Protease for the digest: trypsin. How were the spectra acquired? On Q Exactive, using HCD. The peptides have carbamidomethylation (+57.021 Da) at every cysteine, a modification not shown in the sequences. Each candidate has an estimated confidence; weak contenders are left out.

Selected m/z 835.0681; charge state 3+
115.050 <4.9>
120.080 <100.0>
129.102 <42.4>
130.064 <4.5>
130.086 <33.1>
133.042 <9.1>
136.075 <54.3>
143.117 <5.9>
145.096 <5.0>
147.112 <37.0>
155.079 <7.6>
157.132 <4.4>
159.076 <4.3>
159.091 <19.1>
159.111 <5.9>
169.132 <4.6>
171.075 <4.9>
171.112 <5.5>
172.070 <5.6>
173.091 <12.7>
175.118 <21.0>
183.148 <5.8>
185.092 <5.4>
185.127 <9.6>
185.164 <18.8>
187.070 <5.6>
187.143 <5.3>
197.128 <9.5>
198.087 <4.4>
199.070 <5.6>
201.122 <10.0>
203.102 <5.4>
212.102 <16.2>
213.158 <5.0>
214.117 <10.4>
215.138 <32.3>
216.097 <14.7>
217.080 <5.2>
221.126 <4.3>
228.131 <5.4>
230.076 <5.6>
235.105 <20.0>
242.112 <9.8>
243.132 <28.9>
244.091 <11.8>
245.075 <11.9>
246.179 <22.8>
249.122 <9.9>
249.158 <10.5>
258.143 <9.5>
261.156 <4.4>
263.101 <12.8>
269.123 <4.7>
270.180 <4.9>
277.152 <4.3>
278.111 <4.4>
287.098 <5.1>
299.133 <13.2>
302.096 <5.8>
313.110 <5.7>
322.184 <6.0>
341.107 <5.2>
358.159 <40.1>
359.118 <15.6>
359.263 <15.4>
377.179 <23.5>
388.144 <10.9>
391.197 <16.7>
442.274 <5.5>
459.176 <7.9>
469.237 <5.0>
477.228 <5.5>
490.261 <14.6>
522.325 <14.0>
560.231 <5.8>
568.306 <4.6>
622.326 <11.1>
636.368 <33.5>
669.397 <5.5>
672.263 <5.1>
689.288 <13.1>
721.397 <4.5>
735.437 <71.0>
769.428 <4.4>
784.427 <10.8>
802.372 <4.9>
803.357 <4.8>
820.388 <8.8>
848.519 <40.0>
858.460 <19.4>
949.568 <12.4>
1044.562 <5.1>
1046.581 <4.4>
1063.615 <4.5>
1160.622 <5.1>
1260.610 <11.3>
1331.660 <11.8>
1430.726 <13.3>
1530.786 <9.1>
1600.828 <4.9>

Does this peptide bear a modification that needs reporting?
Negative.

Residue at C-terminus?
Lysine, K.

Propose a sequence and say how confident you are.
ATNGDTFLGGEDFDNTIVNYLVK
Confidence: 0.99

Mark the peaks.
ion	m/z
y1	147.11
y2	246.18
y3	359.26
y4	522.33
y5	636.37
y6	735.44
y7	848.52
y8	949.57
y9	1063.62
b2	173.09
b5	459.18
b6	560.23
y1-H2O	129.10
y1-NH3	130.09
y9-NH3	1046.58
y10-H2O	1160.62
b2-H2O	155.08
b3-H2O	269.12
b7-H2O	689.29
b8-H2O	802.37
b8-NH3	803.36
a2	145.10
internal GG	115.05
internal LG-CO	143.12
internal GE-CO	159.08
internal LG	171.11
internal NG	172.07
internal IV-CO	185.16
internal GE	187.07
internal TI-CO	187.14
internal TI-H2O	197.13
internal TN-H2O	198.09
internal DT-H2O	199.07
internal IV	213.16
internal VN	214.12
internal TI	215.14
internal TN	216.10
internal DT	217.08
internal TF-CO	221.13
internal LGG	228.13
internal DN	230.08
internal DF-CO	235.11
internal GGE	244.09
internal ED	245.08
internal TF	249.12
internal YL-CO	249.16
internal FL	261.16
internal DF	263.10
internal YL	277.15
internal NY	278.11
internal NGD	287.10
internal GED	302.10
internal GGED	359.12
internal VNY	377.18
internal TNGD	388.14
internal NYL	391.20
internal DTFL	477.23
internal IVNY	490.26
immonium F	120.08
immonium Y	136.08

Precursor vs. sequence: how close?
The error is -3.6 ppm, given a calculated m/z of 835.0711.